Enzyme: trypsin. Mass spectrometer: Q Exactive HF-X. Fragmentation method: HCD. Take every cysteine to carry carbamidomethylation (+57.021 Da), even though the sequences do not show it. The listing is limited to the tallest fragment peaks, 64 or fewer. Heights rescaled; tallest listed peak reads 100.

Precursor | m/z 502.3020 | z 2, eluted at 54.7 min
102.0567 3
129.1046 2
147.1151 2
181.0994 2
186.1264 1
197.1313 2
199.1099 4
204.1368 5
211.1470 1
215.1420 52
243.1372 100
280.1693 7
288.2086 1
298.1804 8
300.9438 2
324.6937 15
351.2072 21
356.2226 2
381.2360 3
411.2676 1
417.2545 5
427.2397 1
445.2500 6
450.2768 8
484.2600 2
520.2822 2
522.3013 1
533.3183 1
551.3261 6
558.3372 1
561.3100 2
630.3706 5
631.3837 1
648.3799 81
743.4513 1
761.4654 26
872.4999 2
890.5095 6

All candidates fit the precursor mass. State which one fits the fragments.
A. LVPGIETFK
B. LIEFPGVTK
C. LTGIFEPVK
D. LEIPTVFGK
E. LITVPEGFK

D, sequence LEIPTVFGK. Compare the matched b and y ions: 2 for A, 5 for B, 3 for C, 12 for D and 3 for E.

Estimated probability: 0.99
Peaks accounted for:
- b2, 243.1372
- y6, 648.3799
- a2, 215.1420
- y7, 761.4654
- y3, 351.2072
- y6^2, 324.6937
- y4, 450.2768
- int PTV, 298.1804
- int PTV-18, 280.1693
- y5, 551.3261
- y8, 890.5095
- int PTVF, 445.2500
- y2, 204.1368
- y6-18, 630.3706
- int PT, 199.1099
- imm. E, 102.0567
- y7^2, 381.2360
- int PT-18, 181.0994
- b3, 356.2226
- y1-18, 129.1046
- y1, 147.1151
- y8-18, 872.4999
- int IPTV, 411.2676
- y5-18, 533.3183
- y7-18, 743.4513
- int IP, 211.1470
- y2-18, 186.1264